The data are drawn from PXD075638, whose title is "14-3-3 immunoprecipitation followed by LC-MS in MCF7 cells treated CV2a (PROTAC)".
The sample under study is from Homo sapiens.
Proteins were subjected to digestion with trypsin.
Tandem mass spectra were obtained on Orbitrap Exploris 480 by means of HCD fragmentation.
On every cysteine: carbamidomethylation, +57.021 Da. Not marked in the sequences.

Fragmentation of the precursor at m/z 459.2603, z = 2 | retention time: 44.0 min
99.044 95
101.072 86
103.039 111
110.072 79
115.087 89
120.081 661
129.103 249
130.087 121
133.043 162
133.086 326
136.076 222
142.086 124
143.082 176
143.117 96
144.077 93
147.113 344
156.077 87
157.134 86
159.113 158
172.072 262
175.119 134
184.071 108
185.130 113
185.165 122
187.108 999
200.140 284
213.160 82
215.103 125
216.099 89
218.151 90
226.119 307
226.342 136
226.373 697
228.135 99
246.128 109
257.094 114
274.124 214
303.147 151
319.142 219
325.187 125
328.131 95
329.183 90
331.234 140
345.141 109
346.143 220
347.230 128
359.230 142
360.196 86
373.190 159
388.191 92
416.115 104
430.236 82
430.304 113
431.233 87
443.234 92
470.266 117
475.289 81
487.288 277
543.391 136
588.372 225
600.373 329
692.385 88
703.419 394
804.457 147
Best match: DVCIVLAK
ID confidence: 0.99
Close rivals: -
Modified residues: only the fixed ones
Calculated monoisotopic mass: 916.5052 Da
Mass error: +0.9 ppm
Share of listed intensity explained: 29%
Bond coverage: 6 of 7
Protein: Charged multivesicular body protein 3 (CHMP3, Q9Y3E7)
Species: Homo sapiens
Annotation:
- y1-H2O, 129.103
- y1-NH3, 130.087
- imm(C(cam)), 133.043
- y1, 147.113
- a2, 187.108
- y2-H2O, 200.140
- b2, 215.103
- y2, 218.151
- y3, 331.234
- int(VCI), 373.190
- y4, 430.304
- y5, 543.391
- y6, 703.419